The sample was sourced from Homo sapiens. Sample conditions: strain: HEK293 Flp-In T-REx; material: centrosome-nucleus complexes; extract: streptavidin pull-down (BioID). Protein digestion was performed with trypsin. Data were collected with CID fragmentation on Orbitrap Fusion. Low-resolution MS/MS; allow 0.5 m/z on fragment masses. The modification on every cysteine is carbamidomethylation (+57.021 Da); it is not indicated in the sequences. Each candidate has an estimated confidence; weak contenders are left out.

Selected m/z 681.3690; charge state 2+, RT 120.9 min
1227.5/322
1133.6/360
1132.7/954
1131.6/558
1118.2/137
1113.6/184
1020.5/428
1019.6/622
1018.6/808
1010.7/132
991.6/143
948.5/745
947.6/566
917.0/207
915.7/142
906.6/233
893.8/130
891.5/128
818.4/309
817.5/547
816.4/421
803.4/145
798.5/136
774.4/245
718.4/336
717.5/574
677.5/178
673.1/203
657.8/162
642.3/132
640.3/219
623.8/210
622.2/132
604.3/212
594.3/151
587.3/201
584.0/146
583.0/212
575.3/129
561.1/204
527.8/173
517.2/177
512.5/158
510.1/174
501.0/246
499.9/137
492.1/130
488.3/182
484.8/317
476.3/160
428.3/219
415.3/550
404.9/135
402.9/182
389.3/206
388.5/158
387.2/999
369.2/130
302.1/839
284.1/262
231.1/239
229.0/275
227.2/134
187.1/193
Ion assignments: 187.1 (b2); 231.1 (y2); 284.1 (b3-H2O); 302.1 (b3); 415.3 (b4); 512.5 (b5); 622.2 (b6-H2O); 640.3 (b6); 803.4 (b7); 947.6 (y8); 1018.6 (b9); 1019.6 (b9+i); 1113.6 (b10-H2O); 1131.6 (b10)
Likeliest peptide: VSDIPQYSQLVL (99%)
Formula: C62H100N14O20
Explained intensity: 30%
Cleavages seen: 8 of 11
Protein match: Nucleoporin NUP188 (NUP188, Q5SRE5)
Residues: 1221-1232
Observed mass: 1360.723 Da
Termini: one end was not made by the enzyme
Residues whose order the peaks leave open: V1-S2, S8-Q9, V11-L12